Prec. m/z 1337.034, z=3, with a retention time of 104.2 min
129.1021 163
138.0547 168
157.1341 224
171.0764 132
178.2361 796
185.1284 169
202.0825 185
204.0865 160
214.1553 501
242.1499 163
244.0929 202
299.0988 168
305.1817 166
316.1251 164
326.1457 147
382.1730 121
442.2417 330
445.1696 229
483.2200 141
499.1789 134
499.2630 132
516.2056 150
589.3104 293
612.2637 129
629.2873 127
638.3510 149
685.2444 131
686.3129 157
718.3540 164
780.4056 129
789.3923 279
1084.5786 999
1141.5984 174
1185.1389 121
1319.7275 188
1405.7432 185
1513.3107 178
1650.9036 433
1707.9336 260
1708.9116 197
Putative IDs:
1) AISNNEADAVTLDGGLVYE(cam)AGLKPNNLKPVVAEFHGTK | unlikely
2) AISNNEADAVTLDGGLVYEAGLK(cam)PNNLKPVVAEFHGTK | unlikely
3) AISNNEADAVTLD(cam)GGLVYEAGLKPNNLKPVVAEFHGTK | unlikely
Measured neutral mass: 4008.080 Da
Peak annotations under the best match: y1-H2O+ at 129.1021 | a2+ at 157.1341 | b2+ at 185.1284 | internal SN at 202.0825 | internal AGL at 242.1499 | internal NE at 244.0929 | y3+ at 305.1817 | internal SNN at 316.1251 | internal PNN at 326.1457 | y4+ at 442.2417 | internal SNNE at 445.1696 | b5-NH3+ at 483.2200 | y5+ at 589.3104 | b6-NH3+ at 612.2637 | b6+ at 629.2873 | y6+ at 718.3540 | y7+ at 789.3923 | y10+ at 1084.5786 | y21++ at 1185.1389 | y24++ at 1319.7275 | y26++ at 1405.7432 | y15+ at 1650.9036

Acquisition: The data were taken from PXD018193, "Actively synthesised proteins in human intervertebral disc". Sample organism: Homo sapiens. Conditions of this sample: material: nucleus pulposus; clinical group: adolescent idiopathic scoliosis (young, non-degenerated); treatment: ex vivo explant culture with heavy arginine and lysine in hypoxia (1% oxygen); time: 7 days; medium: arginine- and lysine-free alpha-MEM with 10% dialysed FBS, Arg6 and Lys4. The proteins had been digested by trypsin. Which instrument and fragmentation? Orbitrap Fusion Lumos and HCD.